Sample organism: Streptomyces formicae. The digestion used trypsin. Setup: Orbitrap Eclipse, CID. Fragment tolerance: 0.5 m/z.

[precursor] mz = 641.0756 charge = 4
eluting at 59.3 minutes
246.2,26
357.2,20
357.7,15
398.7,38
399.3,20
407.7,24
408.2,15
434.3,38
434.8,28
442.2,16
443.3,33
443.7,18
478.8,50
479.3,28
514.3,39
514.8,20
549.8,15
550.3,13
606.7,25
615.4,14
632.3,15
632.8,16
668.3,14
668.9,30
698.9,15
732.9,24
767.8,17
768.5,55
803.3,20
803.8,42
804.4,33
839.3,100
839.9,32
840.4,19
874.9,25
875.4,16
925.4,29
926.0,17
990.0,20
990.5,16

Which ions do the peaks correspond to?
246.2 [y2], 357.2 [b4++], 407.7 [b5++], 442.2 [b1], 443.3 [b6++], 478.8 [b7++], 514.3 [b8++], 549.8 [b9++], 668.3 [y11++], 698.9 [b12++], 767.8 [y13++], 803.8 [y14++], 839.3 [y15++], 874.9 [y16++], 925.4 [y17++], 990.0 [y18++]

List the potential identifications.
[TMTpro]-HAAETAAAAQGLSDRPWYDAR
Estimated probability: 99%

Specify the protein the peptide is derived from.
Cys-tRNA(Pro) deacylase YbaK (KY5_1678, A0A291Q5B6), residues 418 to 438.